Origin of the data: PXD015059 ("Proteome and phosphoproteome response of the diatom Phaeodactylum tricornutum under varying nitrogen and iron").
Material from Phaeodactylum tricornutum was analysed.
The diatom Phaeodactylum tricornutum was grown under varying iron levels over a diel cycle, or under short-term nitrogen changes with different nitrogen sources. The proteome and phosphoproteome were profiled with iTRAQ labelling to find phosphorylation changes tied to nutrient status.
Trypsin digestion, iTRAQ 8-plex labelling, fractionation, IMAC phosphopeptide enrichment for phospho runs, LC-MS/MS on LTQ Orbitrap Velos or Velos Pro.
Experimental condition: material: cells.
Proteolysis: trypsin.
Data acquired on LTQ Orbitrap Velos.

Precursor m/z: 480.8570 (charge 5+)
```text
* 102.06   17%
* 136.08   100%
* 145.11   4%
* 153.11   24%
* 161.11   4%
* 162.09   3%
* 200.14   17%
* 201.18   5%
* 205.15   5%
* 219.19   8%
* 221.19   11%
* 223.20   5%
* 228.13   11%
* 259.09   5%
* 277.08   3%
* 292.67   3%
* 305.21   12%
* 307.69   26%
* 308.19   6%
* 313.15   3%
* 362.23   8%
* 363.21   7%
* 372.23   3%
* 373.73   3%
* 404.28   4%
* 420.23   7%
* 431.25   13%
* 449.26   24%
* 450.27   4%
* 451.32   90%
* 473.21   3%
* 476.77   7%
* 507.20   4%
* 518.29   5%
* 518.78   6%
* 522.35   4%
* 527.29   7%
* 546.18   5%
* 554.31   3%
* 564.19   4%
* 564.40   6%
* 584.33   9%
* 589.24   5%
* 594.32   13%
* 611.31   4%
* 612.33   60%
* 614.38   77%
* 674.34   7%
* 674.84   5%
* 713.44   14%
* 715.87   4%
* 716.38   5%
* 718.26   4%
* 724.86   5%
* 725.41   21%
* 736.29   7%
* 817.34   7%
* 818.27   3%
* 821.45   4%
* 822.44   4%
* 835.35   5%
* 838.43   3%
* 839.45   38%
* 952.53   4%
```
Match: [iTRAQ8plex]-GSYLNITAGTM[Oxidation]EEVYK[iTRAQ8plex]
Probability: 0.99
Modifications: an iTRAQ 8-plex tag on the N-terminus, oxidation on M11 and an iTRAQ 8-plex tag on K16; Theoretical neutral mass: 2399.2504 Da; Source protein: Ribulose bisphosphate carboxylase large chain (rbcL, Q9TK52); Residues: 241-256; Organism: Phaeodactylum tricornutum; Neutral mass: 2399.249 Da
What each peak is:
  102.06 imm E
  136.08 imm Y
  200.14 internal-LN-CO
  228.13 internal-LN
  259.09 internal-EE
  277.08 internal-M[Oxidation]E
  305.21 cleaved tag
  307.69 y2++
  362.23 b1+
  431.25 b2-H2O+
  449.26 b2+
  451.32 y1+
  584.33 a3+
  594.32 b3-H2O+
  612.33 b3+
  614.38 y2+
  674.34 y9++
  713.44 y3+
  715.87 y10-H2O++
  724.86 y10++
  725.41 b4+
  821.45 b5-H2O+
  822.44 b5-NH3+
  838.43 y12++
  839.45 b5+
  952.53 b6+